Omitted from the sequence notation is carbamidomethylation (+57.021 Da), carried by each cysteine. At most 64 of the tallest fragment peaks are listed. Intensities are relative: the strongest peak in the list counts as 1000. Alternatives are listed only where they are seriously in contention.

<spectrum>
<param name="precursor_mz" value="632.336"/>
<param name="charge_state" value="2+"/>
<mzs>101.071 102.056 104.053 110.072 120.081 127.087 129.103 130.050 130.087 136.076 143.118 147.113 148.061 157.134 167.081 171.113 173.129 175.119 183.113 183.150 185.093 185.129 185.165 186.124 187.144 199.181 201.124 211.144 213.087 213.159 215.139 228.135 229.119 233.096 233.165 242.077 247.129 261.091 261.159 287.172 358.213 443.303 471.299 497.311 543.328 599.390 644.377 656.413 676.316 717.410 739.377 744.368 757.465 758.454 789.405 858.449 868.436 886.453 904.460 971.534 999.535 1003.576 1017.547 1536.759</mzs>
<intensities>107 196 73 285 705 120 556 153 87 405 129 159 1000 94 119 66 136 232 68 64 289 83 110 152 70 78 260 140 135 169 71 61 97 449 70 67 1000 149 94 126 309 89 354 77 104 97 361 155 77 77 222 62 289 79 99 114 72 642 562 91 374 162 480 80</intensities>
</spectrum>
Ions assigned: 102.056 a1+, 104.053 M immonium, 120.081 F immonium, 130.050 y1-H2O+, 148.061 y1+, 183.150 internal-PL-CO, 185.165 internal-IV-CO, 186.124 internal-GK, 211.144 internal-PL, 213.159 internal-IV, 229.119 y2-H2O+, 233.096 a2+, 233.165 internal-LF-CO, 247.129 y2+, 261.091 b2+, 261.159 internal-LF, 287.172 internal-TGK, 358.213 internal-PLF, 471.299 internal-PLFI, 717.410 y6+, 739.377 b7-H2O+, 886.453 b8-H2O+, 904.460 b8+, 999.535 b9-H2O+, 1003.576 y9+, 1017.547 b9+
Interpretation: EMTGKPLFIVE
Assignment confidence: very high, 99%
Not ruled out: none in contention
PTMs: none
Calculated mass: 1262.6581 Da
Bond coverage: 5 of 10
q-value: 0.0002
Order not shown by the fragments: E1-M2, T3-K5, P6-F8

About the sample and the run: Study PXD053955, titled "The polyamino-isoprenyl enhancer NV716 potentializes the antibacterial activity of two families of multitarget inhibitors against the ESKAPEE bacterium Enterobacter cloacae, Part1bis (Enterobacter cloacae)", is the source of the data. Derived from Enterobacter cloacae. Experimental condition: strain: ATCC 23355; material: cell lysate; extract: streptavidin enrichment of click-labelled proteins. For digestion, trypsin was used. The instrument in this experiment was Q Exactive Plus. Fragment peaks have been charge-reduced to 1+ wherever their charge could be determined.